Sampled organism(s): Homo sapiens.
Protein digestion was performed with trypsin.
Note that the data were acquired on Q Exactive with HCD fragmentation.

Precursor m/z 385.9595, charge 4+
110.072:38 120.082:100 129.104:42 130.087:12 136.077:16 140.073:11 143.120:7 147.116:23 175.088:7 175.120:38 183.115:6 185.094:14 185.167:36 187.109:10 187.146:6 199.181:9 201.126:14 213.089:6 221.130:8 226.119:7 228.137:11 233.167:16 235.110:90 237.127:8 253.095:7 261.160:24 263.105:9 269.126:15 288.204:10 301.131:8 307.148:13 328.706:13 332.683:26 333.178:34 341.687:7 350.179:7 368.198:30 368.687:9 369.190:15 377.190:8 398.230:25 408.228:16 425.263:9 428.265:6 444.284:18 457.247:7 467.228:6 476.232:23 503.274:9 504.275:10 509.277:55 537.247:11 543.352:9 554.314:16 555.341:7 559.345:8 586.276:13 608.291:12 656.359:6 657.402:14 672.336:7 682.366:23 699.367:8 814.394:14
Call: VILTYHDIGMNHK
Confidence: good, 90%
Mods: none | Elemental formula: C69H109N19O19S | Calculated mass: 1539.7868 Da | Mass error: +14.3 ppm | Protein: Protein NDRG1 (NDRG1, Q92597) | Protein positions: 58-70 | Specificity: one end was not made by the enzyme
Labelled peaks:
110.072 38 H immonium
120.082 100 n/a
129.104 42 y1-H2O
130.087 12 y1-NH3
136.077 16 Y immonium
140.073 11 n/a
143.120 7 n/a
147.116 23 y1
175.088 7 n/a
175.120 38 n/a
183.115 6 n/a
185.094 14 n/a
185.167 36 a2
187.109 10 n/a
187.146 6 n/a
199.181 9 n/a
201.126 14 n/a
213.089 6 n/a
221.130 8 n/a
226.119 7 n/a
228.137 11 n/a
233.167 16 n/a
235.110 90 n/a
237.127 8 n/a
253.095 7 n/a
261.160 24 n/a
263.105 9 n/a
269.126 15 n/a
288.204 10 n/a
301.131 8 n/a
307.148 13 n/a
328.706 13 n/a
332.683 26 n/a
333.178 34 n/a
341.687 7 n/a
350.179 7 y6²⁺
368.198 30 n/a
368.687 9 n/a
369.190 15 n/a
377.190 8 n/a
398.230 25 n/a
408.228 16 n/a
425.263 9 n/a
428.265 6 n/a
444.284 18 n/a
457.247 7 n/a
467.228 6 y8-H2O²⁺
476.232 23 y8²⁺
503.274 9 n/a
504.275 10 n/a
509.277 55 n/a
537.247 11 n/a
543.352 9 n/a
554.314 16 n/a
555.341 7 n/a
559.345 8 n/a
586.276 13 y5
608.291 12 y10²⁺
656.359 6 n/a
657.402 14 n/a
672.336 7 n/a
682.366 23 n/a
699.367 8 y6
814.394 14 y7